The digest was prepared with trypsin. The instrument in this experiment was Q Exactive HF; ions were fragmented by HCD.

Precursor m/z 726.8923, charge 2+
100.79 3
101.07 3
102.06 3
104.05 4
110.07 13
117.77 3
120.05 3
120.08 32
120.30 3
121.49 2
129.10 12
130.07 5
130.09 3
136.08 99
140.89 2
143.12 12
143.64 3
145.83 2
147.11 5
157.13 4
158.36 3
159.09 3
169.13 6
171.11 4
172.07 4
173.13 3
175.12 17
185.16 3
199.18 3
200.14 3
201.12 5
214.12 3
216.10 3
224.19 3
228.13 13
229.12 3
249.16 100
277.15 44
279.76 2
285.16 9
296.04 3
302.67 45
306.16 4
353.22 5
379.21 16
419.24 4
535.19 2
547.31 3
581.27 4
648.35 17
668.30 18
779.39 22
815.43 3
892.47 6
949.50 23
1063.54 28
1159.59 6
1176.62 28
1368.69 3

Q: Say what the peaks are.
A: a2 = 249.16; imm(Y) = 136.08; b2 = 277.15; y10 = 1176.62; y9 = 1063.54; y8 = 949.50; y6 = 779.39; y5 = 648.35; y1 = 175.12; int LN = 228.13; int GL-CO = 143.12; int LNG = 285.16; y10-NH3 = 1159.59; y7 = 892.47; int NG = 172.07; int GL = 171.11; y3 = 419.24; y2 = 306.16; imm(M) = 104.05; y4 = 547.31; int LN-CO = 200.14; imm(Q) = 101.07

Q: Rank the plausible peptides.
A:
#1 YILNGLMTQLMR	0.99

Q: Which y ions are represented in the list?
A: y1, y2, y3, y4, y5, y6, y7, y8, y9 and y10.

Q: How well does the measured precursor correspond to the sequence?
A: Theory gives m/z 726.8887; the error is then +4.9 ppm.

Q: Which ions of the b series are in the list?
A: b2.